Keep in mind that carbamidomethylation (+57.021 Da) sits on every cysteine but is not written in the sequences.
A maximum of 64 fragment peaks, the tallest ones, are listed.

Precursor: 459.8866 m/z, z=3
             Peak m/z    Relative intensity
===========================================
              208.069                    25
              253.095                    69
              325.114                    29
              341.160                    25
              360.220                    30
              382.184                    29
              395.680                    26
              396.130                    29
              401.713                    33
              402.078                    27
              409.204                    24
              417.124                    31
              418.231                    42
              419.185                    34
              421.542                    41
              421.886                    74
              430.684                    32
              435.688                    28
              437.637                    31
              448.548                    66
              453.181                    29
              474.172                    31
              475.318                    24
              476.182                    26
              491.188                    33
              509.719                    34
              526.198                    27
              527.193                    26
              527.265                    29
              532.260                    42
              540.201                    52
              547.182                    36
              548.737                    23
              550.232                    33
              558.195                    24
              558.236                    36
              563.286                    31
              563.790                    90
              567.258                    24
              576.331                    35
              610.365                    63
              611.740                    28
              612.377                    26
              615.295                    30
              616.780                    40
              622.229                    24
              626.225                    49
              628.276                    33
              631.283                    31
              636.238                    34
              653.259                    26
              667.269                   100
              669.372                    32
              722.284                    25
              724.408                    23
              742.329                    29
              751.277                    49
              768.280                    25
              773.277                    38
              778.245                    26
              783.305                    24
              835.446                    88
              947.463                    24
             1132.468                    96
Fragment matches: 360.220 y3, 610.365 y5, 724.408 y6, 563.286 y10++, 421.542 y11+++, 253.095 b2, 526.198 b5, 768.280 b7, 453.181 b8++, 509.719 b9++, 1132.468 b10, 835.446 y7-NH3, 418.231 y7-NH3++, 636.238 b6-H2O, 751.277 b7-NH3, 558.236 b10-NH3++
Peptide candidates:
1. DHGSEQNHINVK (confident, 99%)
PTMs: none; Formula: C56H88N20O21; Monoisotopic mass: 1376.6433 Da; Share of listed intensity explained: 30%; Bond coverage: 8 of 11; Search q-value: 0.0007; Observed mass: 1376.638 Da; Order taken from the database: G3-E5, V11-K12

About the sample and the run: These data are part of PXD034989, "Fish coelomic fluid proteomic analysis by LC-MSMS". Conditions of this sample: organism: Oncorhynchus mykiss. enzyme=trypsin. Instrument: timsTOF Pro.